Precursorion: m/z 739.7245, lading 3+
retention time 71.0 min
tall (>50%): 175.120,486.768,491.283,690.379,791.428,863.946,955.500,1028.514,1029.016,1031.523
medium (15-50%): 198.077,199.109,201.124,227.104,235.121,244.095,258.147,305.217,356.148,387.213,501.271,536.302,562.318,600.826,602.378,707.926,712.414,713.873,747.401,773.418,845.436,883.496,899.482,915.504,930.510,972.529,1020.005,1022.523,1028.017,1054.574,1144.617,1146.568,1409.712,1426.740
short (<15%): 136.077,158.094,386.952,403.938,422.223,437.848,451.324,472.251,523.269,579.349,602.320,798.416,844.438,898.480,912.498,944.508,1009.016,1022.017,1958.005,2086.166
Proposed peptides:
1. (+304.21)-ADAQTPEEVGPSEASLRR [0.99]
PTMs: a TMTpro tag on the N-terminus
Formula: C86[13C]7H154N26[15N]2O34
Calculated monoisotopic mass: 2216.1358 Da
Matched intensity: 56%
Residues whose order the peaks leave open: A1-D2, P6-E7, P11-E13, A14-R17
Peaks accounted for: 175.12: y1+, 602.38: y5+, 915.50: y8+, 972.53: y9+, 486.77: y9++, 536.30: y10++, 600.83: y11++, 1426.74: y13+, 713.87: y13++, 863.95: y16++, 491.28: b2+, 562.32: b3+, 690.38: b4+, 791.43: b5+, 1146.57: b8+, 158.09: y1-NH3+, 898.48: y8-NH3+, 955.50: y9-NH3+, 1054.57: y10-NH3+, 1409.71: y13-NH3+, 773.42: b5-H2O+, 199.11: int. TP, 201.12: int. SL, 227.10: int. PE, 356.15: int. PEE, 305.22: whole tag

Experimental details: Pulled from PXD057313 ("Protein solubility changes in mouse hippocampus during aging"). Taxonomy: Mus musculus. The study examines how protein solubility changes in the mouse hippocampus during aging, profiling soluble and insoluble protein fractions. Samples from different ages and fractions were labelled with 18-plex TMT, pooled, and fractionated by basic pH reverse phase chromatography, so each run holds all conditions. The sample: run type: fraction series; material: hippocampus; fraction: 10. The protease here was trypsin. Acquired on Orbitrap Exploris 480 with HCD.